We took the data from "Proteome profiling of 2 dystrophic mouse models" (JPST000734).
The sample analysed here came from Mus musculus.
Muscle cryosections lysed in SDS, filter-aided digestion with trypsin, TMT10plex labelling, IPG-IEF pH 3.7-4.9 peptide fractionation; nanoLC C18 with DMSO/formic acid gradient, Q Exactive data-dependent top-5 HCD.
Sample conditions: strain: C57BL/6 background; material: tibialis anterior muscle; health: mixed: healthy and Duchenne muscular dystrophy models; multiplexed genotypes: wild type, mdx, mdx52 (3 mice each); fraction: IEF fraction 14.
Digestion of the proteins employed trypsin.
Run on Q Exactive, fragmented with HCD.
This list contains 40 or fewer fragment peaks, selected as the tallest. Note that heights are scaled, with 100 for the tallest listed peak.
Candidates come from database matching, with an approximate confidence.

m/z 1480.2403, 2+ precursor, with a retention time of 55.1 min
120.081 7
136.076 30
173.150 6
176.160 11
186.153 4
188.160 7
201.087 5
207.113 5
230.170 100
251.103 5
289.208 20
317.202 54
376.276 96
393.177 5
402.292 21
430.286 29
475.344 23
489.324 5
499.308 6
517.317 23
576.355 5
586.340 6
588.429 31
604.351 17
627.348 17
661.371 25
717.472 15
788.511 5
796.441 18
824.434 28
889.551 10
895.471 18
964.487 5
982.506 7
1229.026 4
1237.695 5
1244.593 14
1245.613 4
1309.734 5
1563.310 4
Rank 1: (+229.16)-SLSSGYASFDYEDAGYQTAELVK(+229.16) (near certain)
Modifications: a TMT 6/10/11-plex tag on the N-terminus and a TMT 6/10/11-plex tag on K23 | Chemical formula: C127[13C]8H201N27[15N]2O45 | Precursor mass error: +4.1 ppm | Source protein: Translation factor Guf1, mitochondrial (Guf1, Q8C3X4)
Identified fragments: 376.276 [y1], 475.344 [y2], 588.429 [y3], 717.472 [y4], 788.511 [y5], 889.551 [y6], 1237.695 [y9], 317.202 [b1], 430.286 [b2], 517.317 [b3], 604.351 [b4], 661.371 [b5], 824.434 [b6], 895.471 [b7], 982.506 [b8], 1244.593 [b10], 499.308 [b3-H2O], 586.340 [b4-H2O], 964.487 [b8-H2O], 289.208 [a1], 402.292 [a2], 489.324 [a3], 576.355 [a4], 796.441 [a6], 201.087 [internal AE], 393.177 [internal YQT], 120.081 [immonium F], 136.076 [immonium Y], 230.170 [cleaved tag]